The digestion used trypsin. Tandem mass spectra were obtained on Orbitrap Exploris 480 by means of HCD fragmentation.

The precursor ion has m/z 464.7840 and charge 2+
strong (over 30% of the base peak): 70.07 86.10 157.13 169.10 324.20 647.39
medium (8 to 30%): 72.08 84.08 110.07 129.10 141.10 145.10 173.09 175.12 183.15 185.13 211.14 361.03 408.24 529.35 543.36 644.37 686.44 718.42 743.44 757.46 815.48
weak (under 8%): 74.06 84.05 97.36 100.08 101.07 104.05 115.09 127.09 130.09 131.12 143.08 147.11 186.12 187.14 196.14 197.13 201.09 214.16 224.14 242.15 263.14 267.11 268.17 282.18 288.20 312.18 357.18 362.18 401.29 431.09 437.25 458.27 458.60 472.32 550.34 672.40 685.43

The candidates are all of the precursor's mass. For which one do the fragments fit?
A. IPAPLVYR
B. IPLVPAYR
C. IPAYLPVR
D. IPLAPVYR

Result: A, IPAPLVYR. b and y ions matched: 10 for A, 5 for B, 8 for C and 6 for D.

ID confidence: secure, 99%
Peak labels: 175.12 y1 +R; 437.25 y3 +VY; 550.34 y4 +L; 647.39 y5 +P; 324.20 y5++; 718.42 y6 +A; 815.48 y7 +P; 408.24 y7++; 211.14 b2 +IP; 282.18 b3 +A; 183.15 a2; 141.10 int PA-CO; 169.10 int PA; 263.14 int VY; 70.07 Imm-P; 72.08 Imm-V; 86.10 Imm-L/I
Apparently also in the isolation window: ATLDQIIR (2+), giving 173.09 b2; 288.20 y2; 401.29 y3; 529.35 y4; 644.37 y5; 757.46 y6